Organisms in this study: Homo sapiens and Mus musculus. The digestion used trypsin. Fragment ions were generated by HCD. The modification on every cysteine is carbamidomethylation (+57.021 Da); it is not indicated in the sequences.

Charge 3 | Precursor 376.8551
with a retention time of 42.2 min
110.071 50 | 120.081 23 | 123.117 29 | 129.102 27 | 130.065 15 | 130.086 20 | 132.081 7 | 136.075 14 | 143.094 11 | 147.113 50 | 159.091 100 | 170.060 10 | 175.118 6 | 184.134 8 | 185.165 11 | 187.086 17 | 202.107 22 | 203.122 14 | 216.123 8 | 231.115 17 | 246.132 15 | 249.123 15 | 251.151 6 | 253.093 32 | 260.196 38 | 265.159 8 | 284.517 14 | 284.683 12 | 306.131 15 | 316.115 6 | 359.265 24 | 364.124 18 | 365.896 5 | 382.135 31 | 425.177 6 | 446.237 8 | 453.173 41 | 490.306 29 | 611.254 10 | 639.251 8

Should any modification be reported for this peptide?
No, none to report.

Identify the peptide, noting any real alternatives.
1) HDEAWMVLK, confident, 99%

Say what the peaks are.
| m/z | ion |
|---|---|
| 110.071 | imm(H) |
| 129.102 | y1-H2O |
| 130.086 | y1-NH3 |
| 147.113 | y1 |
| 159.091 | imm(W) |
| 203.122 | int MV-CO |
| 231.115 | int MV |
| 253.093 | b2 |
| 260.196 | y2 |
| 316.115 | int DEA |
| 359.265 | y3 |
| 364.124 | b3-H2O |
| 382.135 | b3 |
| 425.177 | a4 |
| 453.173 | b4 |
| 490.306 | y4 |
| 611.254 | a5 |
| 639.251 | b5 |